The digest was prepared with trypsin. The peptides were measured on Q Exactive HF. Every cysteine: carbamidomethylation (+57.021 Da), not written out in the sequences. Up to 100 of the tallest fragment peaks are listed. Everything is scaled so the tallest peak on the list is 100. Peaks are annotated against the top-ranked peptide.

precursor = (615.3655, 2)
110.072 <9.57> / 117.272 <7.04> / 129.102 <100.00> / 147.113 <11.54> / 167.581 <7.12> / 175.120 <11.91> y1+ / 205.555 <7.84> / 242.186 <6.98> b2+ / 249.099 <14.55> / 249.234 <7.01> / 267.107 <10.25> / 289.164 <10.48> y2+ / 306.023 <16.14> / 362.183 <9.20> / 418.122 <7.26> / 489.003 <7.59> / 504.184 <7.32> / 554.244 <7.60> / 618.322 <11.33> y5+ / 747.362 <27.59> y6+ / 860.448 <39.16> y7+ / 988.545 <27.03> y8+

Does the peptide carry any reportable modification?
No modifications to list.

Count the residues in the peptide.
Its length is 10 residues.

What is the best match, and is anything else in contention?
LKKLELSENR
Estimated confidence: high, 99%

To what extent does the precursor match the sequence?
The m/z should be 615.3642 in theory, so the error is +2.0 ppm.